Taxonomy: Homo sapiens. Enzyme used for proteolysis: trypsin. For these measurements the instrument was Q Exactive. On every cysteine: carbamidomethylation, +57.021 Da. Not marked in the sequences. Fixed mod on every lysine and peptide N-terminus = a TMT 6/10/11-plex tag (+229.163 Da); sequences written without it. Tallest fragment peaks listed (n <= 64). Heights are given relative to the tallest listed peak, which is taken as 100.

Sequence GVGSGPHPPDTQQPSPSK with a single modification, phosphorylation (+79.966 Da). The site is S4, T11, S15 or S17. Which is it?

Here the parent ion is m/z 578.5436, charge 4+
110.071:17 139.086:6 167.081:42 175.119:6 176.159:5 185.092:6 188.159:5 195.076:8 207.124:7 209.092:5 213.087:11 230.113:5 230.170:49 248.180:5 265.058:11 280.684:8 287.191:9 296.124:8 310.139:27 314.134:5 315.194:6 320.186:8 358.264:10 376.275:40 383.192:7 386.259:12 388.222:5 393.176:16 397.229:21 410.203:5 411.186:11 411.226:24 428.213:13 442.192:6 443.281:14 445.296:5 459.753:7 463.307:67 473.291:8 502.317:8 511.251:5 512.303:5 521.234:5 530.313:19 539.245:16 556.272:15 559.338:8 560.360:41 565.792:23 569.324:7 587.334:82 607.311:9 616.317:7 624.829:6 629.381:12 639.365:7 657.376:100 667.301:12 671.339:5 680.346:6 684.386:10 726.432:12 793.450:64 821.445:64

The ion evidence from y3(2+) at 280.684, y2 at 463.307 and y3 at 560.360 matches a modified S15 and not a modification on S17. The observation of b11(2+) at 616.317 and b12(2+) at 680.346 is consistent with S15 and inconsistent with T11. When tested against b7(2+) at 411.226, b5 at 587.334 and b7 at 821.445, the placement at S15 holds and the placement at S4 does not. The answer is S15, corresponding to GVGSGPHPPDTQQPS(ph)PSK.

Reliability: confident, 99%
Explained peaks: 587.33: b5 | 463.31: y2 | 793.45: a7 | 821.45: b7 | 230.17: intact tag | 167.08: internal-PS-18 | 560.36: y3 | 376.28: y1 | 310.14: internal-PPD | 411.23: b7(2+) | 565.79: b10(2+) | 530.31: b4 | 110.07: Imm-H | 539.25: internal-PPDTQ | 443.28: b3 | 386.26: b2 | 667.30: internal-PPDTQQ | 629.38: y4-98 | 726.43: y5-98 | 265.06: internal-PS(ph) | 213.09: internal-PD | 411.19: internal-PPDT | 358.26: a2 | 684.39: b6 | 287.19: b1 | 607.31: b11-18(2+) | 502.32: a4 | 296.12: internal-PDT-18 | 559.34: a5 | 280.68: y3(2+) | 569.32: b5-18 | 616.32: b11(2+) | 459.75: b8(2+) | 315.19: y4-98(2+) | 680.35: b12(2+) | 185.09: internal-PS | 442.19: internal-PDTQ | 445.30: y2-18 | 314.13: internal-PDT | 512.30: b4-18 | 230.11: internal-TQ | 671.34: b12-18(2+)